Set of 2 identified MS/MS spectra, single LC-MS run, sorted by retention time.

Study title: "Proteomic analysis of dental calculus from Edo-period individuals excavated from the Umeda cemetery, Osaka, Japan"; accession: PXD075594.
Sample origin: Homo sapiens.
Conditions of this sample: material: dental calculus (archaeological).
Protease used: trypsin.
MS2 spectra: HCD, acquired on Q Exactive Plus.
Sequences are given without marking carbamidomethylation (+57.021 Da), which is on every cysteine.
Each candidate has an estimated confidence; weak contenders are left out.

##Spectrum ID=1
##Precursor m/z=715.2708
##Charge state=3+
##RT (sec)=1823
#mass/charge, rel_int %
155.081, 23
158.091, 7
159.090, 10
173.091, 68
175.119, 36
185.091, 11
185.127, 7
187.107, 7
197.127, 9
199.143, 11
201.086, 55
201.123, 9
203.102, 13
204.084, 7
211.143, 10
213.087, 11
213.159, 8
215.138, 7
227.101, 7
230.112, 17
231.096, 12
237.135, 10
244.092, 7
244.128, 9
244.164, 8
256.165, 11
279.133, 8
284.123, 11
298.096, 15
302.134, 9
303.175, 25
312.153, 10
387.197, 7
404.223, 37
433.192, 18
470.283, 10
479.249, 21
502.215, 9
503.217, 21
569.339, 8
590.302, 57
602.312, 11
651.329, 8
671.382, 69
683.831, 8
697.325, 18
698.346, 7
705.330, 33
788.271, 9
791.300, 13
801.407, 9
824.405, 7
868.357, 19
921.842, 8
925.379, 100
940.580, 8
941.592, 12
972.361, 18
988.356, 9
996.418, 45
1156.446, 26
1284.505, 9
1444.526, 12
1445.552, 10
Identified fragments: 925.379 y8, 173.091 a2, 590.302 y5, 201.086 b2, 996.418 y9, 404.223 y4, 175.119 y1, 705.330 y6, 1156.446 y10, 303.175 y3, 868.357 y7, 972.361 y16++, 230.112 internal-TGA, 298.096 internal-CH, 203.102 internal-TT, 791.300 y13++, 1444.526 y12, 231.096 internal-ET, 284.123 b3-H2O, 213.087 internal-ET-H2O, 185.091 internal-TT-H2O, 159.090 Imm-W, 988.356 b8, 302.134 b3, 1284.505 y11, 921.842 y15++, 158.091 y1-NH3, 387.197 y4-NH3
Suggested sequence: AETTCHCQCAGM(diox)DWTGAR
Conf.: highly likely, 90%
Observed mass: 2142.791 Da
Stretches of unproven order: A1-E2, T4-C5, G16-A17

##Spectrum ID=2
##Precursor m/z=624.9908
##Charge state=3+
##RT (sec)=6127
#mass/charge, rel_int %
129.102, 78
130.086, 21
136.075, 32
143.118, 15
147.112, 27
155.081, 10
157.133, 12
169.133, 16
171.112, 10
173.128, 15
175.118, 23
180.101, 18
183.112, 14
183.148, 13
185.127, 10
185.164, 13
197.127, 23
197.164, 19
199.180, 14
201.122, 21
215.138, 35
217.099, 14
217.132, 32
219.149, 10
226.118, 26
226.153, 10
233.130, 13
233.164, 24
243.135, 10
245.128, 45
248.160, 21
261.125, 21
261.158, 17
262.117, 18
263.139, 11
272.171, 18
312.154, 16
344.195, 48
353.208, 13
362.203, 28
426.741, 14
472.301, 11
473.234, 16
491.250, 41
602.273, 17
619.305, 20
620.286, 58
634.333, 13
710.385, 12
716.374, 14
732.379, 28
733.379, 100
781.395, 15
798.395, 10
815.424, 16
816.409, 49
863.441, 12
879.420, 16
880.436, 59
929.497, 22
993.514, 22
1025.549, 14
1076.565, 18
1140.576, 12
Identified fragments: 733.379 y6, 129.102 y1-H2O, 620.286 y5, 816.409 y7-CH4SO, 344.195 y3-H2O, 491.250 y4, 362.203 y3, 147.112 y1, 929.497 y8-CH4SO, 248.160 y2, 130.086 y1-NH3, 619.305 parent-NH3+++, 1076.565 y9-CH4SO, 262.117 b2, 602.273 y5-H2O, 473.234 y4-H2O, 716.374 b6-NH3, 634.333 b5, 863.441 y14++, 1140.576 b9
Suggested sequence: FNKPFVFLM(ox)IEQ(deam)NTK
Conf.: highly likely, 90%
Not ruled out: FNKPFVFLM(ox)IEQN(deam)TK (less likely, 5%)
Observed mass: 1871.951 Da
Stretches of unproven order: K3-F5, V6-M9